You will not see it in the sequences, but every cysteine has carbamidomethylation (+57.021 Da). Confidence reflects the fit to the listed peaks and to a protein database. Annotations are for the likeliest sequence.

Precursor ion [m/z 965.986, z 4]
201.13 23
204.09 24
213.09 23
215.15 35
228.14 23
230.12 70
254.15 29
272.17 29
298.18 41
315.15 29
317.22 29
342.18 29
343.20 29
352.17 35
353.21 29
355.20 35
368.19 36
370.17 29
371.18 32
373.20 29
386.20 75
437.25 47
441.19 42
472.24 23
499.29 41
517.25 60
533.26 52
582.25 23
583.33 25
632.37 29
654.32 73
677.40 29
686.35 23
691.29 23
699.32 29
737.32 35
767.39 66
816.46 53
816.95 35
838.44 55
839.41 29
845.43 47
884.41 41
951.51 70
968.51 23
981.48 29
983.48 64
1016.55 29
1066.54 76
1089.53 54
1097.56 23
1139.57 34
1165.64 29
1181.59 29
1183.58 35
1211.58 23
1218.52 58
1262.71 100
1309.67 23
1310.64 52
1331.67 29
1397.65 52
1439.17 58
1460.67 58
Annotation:
m/z 272.17: y2 +PR
m/z 517.25: y4 +MN
m/z 654.32: y5 +H
m/z 767.39: y6 +L
m/z 838.44: y7 +A
m/z 951.51: y8 +L
m/z 1066.54: y9 +D
m/z 1181.59: y10 +D
m/z 1310.64: y11 +E
m/z 1397.65: y12 +S
m/z 699.32: y12 2+
m/z 1139.57: y20 2+
m/z 1439.17: y26 2+
m/z 386.20: b4
m/z 499.29: b5 +L
m/z 1097.56: b21 2+
m/z 368.19: b4-H2O
m/z 1331.67: b26-H2O 2+
Best candidate: VGQTLTITGIPNSEATHFVINVGNSEDDLALHMNPR (probable, 90%)
Modified residues: none
Monoisotopic mass: 3859.9163 Da
Share of listed intensity explained: 35%
Backbone bonds with an ion: 15 of 35
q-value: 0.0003
Observed mass: 3859.915 Da
Likely interfering peptide: TQLEELEDELQAAEDAK [z=2] - b3 343.20, b4 472.24, y8 845.43, y13 1460.67

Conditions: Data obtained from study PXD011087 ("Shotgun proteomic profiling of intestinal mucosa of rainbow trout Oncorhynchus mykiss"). Species: Oncorhynchus mykiss. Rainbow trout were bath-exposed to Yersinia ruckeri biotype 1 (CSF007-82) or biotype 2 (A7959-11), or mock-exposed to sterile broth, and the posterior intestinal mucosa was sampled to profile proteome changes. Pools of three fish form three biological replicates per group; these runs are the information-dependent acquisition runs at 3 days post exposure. Proteolysis was carried out with trypsin. Measurements were performed with TripleTOF 5600 as the instrument.